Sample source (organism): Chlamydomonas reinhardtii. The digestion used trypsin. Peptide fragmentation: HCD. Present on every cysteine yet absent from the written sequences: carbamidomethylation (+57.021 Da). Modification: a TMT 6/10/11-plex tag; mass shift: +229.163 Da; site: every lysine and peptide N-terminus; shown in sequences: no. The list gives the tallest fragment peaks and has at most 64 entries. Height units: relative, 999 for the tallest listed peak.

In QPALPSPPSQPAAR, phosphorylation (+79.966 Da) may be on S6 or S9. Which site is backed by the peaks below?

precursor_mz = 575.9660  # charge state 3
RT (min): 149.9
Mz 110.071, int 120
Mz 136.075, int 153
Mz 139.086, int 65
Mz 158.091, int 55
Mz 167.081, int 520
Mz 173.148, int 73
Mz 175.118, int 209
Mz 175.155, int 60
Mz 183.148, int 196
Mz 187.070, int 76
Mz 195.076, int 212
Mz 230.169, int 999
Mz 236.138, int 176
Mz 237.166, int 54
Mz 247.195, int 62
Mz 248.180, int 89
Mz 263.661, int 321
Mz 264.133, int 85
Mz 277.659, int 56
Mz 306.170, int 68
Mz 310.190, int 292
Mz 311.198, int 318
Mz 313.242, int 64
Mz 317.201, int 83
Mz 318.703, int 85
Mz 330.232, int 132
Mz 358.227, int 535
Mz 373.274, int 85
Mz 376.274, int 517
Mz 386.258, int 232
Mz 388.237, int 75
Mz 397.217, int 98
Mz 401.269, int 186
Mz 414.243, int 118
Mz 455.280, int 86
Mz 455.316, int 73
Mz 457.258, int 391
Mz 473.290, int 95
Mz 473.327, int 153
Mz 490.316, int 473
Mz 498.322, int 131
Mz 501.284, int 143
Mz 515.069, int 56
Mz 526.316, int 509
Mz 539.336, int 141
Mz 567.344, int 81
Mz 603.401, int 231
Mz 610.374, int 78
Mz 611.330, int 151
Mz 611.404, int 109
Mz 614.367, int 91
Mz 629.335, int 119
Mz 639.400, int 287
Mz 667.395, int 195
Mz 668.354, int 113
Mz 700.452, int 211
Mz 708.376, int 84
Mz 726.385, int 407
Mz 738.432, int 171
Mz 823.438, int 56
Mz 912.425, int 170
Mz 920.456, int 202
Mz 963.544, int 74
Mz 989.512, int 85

It is on S6, making the peptide QPALPS(+79.97)PPSQPAAR. S6, not S9, is consistent with y6 at 629.335, y7 at 726.385 and y8 at 823.438.

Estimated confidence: 99%
Matched peaks:
230.169  whole tag
358.227  b1
526.316  b3
726.385  y7
639.400  b4
175.118  y1
330.232  a1
498.322  a3
629.335  y6
414.243  y4
611.404  a4
397.217  y4-NH3
455.280  b2
989.512  y10-H3PO4
708.376  y7-H2O
823.438  y8
158.091  y1-NH3